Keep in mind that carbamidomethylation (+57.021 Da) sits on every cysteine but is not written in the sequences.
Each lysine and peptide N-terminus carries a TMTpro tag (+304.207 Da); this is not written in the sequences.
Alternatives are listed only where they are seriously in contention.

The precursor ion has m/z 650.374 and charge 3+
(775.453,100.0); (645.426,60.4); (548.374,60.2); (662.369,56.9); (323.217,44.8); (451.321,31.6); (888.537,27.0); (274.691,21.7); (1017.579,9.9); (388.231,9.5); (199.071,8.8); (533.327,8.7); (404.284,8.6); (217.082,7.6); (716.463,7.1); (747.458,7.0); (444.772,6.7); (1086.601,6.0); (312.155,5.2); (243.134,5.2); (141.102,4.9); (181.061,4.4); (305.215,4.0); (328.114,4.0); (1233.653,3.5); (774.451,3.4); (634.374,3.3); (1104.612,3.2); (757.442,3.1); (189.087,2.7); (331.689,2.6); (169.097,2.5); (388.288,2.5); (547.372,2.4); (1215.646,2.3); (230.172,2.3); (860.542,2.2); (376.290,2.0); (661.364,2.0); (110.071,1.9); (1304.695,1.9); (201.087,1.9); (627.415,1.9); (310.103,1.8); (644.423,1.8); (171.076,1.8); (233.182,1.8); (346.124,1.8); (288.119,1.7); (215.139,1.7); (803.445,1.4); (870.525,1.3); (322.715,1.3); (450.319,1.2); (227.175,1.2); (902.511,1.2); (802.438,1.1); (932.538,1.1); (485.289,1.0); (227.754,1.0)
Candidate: VEELIESEAPPK
Estimated probability: 0.99
Also possible: none in contention
Molecular formula: C75[13C]14H147N15[15N]4O28 | Monoisotopic mass: 1948.1014 Da | Cleavages seen: 11 of 11 | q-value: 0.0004 | Protein's organism: Homo sapiens | Residues whose order the peaks leave open: none
Assigned peaks: int. AP-CO 141.10, int. AP 169.10, int. ES-CO 189.09, int. ES-H2O 199.07, int. EA 201.09, int. EL-CO 215.14, int. ES 217.08, int. LI 227.18, int. EL 243.13, y2²⁺ 274.69, int. SEA 288.12, whole tag 305.22, y3²⁺ 323.22, int. ESE-H2O 328.11, int. ESE 346.12, a1 376.29, b1 404.28, y1 451.32, b2 533.33, y2 548.37, y3-H2O 627.42, a3 634.37, y3 645.43, b3 662.37, y4 716.46, a4 747.46, b4-H2O 757.44, b4 775.45, a5 860.54, b5-H2O 870.53, b5 888.54, y6 932.54, b6 1017.58, b7-H2O 1086.60, b7 1104.61, b8-H2O 1215.65, b8 1233.65, b9 1304.70

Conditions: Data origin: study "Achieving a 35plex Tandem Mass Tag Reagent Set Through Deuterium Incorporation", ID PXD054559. Source organism: Homo sapiens. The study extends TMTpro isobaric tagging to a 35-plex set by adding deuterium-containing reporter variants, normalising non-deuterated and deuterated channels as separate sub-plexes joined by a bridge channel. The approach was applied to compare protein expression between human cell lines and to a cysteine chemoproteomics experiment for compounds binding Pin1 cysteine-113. Sample conditions: material: cells. The proteins were cleaved with trypsin. Ion dissociation was performed by HCD.